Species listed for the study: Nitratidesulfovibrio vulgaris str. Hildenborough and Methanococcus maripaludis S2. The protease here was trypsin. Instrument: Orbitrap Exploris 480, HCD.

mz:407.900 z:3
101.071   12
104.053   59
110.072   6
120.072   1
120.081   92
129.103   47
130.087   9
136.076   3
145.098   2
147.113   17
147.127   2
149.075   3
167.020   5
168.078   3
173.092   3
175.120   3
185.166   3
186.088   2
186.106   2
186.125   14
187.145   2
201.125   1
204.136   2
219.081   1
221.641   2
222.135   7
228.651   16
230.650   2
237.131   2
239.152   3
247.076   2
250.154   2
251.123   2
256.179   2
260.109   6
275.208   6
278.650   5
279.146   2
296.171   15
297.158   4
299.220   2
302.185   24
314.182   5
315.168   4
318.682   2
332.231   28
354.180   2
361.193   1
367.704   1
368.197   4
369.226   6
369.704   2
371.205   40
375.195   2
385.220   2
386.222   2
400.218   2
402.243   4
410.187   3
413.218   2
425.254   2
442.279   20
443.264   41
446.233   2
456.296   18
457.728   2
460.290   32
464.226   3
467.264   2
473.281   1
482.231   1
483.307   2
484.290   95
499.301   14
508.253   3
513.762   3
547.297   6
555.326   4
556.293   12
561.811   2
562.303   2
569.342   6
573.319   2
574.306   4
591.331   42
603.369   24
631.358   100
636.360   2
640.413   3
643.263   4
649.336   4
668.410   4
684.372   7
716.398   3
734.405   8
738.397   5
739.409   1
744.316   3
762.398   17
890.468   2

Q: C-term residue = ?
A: K, lysine.

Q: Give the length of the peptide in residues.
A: A total of 10 residues.

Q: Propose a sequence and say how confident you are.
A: VRDLFMQGKK (confidence 99%)

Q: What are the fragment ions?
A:
101.071: Imm-Q
104.053: Imm-M
120.081: Imm-F
129.103: y1-18
130.087: y1-17
147.113: y1
186.088: int(QG)
186.106: b3^2
186.125: int(GK)
222.135: y4-17^2
230.650: y4^2
239.152: b2-17
256.179: b2
260.109: int(MQ)
275.208: y2
296.171: y5^2
314.182: int(QGK)
332.231: y3
354.180: b3-17
361.193: y6-17^2
369.704: y6^2
371.205: b3
385.220: int(RDL)
442.279: y4-18
443.264: y4-17
456.296: a4
460.290: y4
467.264: b4-17
484.290: b4
561.811: y9^2
574.306: y5-17
591.331: y5
631.358: b5
734.405: a6
738.397: y6
762.398: b6
890.468: b7

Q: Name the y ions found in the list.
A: y1, y2, y3, y4, y5, y6 and y9.